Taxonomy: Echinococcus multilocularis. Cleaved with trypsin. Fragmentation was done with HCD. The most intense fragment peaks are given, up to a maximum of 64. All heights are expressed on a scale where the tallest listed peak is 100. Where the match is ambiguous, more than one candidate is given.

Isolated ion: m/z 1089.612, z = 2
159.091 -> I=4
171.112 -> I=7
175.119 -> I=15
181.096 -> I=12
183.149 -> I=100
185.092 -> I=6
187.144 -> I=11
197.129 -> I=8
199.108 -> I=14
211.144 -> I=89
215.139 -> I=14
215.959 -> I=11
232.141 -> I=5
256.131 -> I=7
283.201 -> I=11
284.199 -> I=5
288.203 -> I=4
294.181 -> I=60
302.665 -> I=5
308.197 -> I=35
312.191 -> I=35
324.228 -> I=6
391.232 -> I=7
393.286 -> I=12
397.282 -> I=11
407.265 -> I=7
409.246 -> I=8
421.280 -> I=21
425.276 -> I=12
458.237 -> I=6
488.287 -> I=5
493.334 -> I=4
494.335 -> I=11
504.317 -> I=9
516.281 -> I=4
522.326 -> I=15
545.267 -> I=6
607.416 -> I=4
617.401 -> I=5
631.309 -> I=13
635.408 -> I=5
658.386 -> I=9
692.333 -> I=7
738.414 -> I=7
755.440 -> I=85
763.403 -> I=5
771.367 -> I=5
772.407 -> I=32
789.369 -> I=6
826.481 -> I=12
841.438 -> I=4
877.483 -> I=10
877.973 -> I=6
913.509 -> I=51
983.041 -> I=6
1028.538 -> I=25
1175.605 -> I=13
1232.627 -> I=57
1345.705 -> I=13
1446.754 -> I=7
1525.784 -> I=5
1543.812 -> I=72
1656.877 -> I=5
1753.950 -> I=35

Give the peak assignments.
171.112 is internal-LG, 175.119 is y1+, 181.096 is internal-TP-H2O, 183.149 is internal-PL-CO, 185.092 is internal-PS, 187.144 is a2+, 197.129 is b2-H2O+, 199.108 is internal-TP, 211.144 is internal-PL, 215.139 is b2+, 256.131 is internal-SAP, 284.199 is a3+, 288.203 is y2+, 294.181 is b3-H2O+, 308.197 is internal-PLP, 312.191 is b3+, 324.228 is internal-LPL, 397.282 is a4+, 407.265 is b4-H2O+, 409.246 is internal-TPLP, 421.280 is internal-PLPL, 425.276 is b4+, 494.335 is a5+, 504.317 is b5-H2O+, 516.281 is internal-PTLGF, 522.326 is b5+, 607.416 is a6+, 617.401 is b6-H2O+, 631.309 is internal-PTLGFD, 635.408 is b6+, 658.386 is y6+, 738.414 is y7-NH3+, 755.440 is y7+, 763.403 is y15-H2O++, 772.407 is y15++, 826.481 is y8+, 877.483 is y17++, 913.509 is y9+, 1028.538 is y10+, 1175.605 is y11+, 1232.627 is y12+, 1345.705 is y13+, 1446.754 is y14+, 1525.784 is y15-H2O+, 1543.812 is y15+, 1656.877 is y16+, 1753.950 is y17+

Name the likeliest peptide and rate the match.
ITPLPLPTLGFDSAPPSSVLR, probability 99%

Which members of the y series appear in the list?
y1, y2, y6, y7, y8, y9, y10, y11, y12, y13, y14, y15, y16 and y17.

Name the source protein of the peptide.
Dynactin subunit 4 (EmuJ_000176000, A0A087VZS5), residues 270 to 290.

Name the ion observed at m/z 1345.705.
m/z 1345.705 is y13+: the last 13 residues (LGFDSAPPSSVLR), charge 1+.